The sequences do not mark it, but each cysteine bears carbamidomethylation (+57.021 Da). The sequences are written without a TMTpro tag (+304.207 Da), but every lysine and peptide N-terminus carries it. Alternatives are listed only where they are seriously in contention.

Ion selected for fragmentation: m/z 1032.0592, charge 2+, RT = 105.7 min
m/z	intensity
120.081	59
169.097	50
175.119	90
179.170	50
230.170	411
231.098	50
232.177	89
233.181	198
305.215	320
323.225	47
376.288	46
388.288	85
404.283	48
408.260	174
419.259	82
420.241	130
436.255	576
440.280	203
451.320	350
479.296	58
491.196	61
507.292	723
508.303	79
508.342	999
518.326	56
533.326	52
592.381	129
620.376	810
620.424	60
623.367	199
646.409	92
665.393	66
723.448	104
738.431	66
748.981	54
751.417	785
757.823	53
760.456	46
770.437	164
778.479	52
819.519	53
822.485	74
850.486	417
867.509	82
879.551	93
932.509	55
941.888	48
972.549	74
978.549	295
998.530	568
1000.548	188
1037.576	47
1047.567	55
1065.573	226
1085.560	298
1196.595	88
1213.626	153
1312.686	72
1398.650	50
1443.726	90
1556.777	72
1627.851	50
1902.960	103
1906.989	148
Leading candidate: MAIMVQSPMFDGK
Confidence: 99%
Modified residues: only the fixed ones; Calculated monoisotopic mass: 2062.0911 Da; Error: +6.2 ppm; Cleavages seen: 11 of 12; Organism: Homo sapiens; Residues the ladder does not order: P8-M9
Peak assignments: 120.081 F immonium; 305.215 cleaved tag; 408.260 a1; 436.255 b1; 451.320 y1; 479.296 a2; 491.196 internal PMFD; 507.292 b2; 508.342 y2; 592.381 a3; 620.376 b3; 623.367 y3; 751.417 b4; 770.437 y4; 822.485 a5; 850.486 b5; 978.549 b6; 998.530 y6; 1037.576 a7; 1047.567 b7-H2O; 1065.573 b7; 1085.560 y7; 1196.595 y8-NH3; 1213.626 y8; 1312.686 y9; 1443.726 y10; 1627.851 y12

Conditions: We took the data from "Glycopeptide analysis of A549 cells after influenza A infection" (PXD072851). Conditions of this sample: organism: Homo sapiens; influenza A virus; strain: A549; material: cells; fraction: F14. The sample was digested using trypsin. MS2 fragmentation method: HCD.